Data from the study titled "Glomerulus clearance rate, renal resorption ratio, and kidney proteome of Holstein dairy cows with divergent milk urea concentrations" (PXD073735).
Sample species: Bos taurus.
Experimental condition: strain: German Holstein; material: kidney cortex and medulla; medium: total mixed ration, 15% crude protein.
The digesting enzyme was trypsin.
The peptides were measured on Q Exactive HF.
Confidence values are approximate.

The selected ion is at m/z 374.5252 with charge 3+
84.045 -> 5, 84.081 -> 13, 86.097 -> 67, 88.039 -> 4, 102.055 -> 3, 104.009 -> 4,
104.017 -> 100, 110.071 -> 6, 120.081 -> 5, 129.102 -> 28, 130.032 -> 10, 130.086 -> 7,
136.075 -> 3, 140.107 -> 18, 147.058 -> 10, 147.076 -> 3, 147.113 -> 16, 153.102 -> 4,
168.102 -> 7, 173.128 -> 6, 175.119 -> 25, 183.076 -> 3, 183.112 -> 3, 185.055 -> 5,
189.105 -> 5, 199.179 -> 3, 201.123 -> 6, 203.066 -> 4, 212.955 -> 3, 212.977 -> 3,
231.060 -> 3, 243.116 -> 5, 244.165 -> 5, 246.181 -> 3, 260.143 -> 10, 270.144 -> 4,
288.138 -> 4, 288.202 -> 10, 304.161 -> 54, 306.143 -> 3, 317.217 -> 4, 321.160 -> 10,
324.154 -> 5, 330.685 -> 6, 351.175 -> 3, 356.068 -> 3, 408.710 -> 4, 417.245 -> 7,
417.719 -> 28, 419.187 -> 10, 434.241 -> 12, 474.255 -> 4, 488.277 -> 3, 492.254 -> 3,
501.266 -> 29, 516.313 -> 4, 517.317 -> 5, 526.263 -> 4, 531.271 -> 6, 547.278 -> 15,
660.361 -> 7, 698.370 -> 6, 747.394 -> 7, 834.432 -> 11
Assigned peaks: immonium L/I (86.097); y2 (304.161); y7++ (417.719); y1 (175.119); y4 (547.278); immonium K-NH3 (84.081); y7 (834.432); a2 (260.143); y3 (419.187); a1 (147.058); y6 (747.394); y5 (660.361); y5++ (330.685); immonium E-H2O (84.045); immonium D (88.039); y7-H2O++ (408.710); y8++ (474.255); b2 (288.138); immonium E (102.055)
Proposed sequence: C(+71.04)LSSLKDER [99%]
Chemical formula: C45H80N14O17S
Explained intensity: 42%
Backbone bonds with an ion: 8 of 8
Protein: 6-phosphogluconate dehydrogenase, decarboxylating (PGD, A0A3S5ZPM3)
Location: 365-373
Organism: Bos taurus
Order not shown by the fragments: none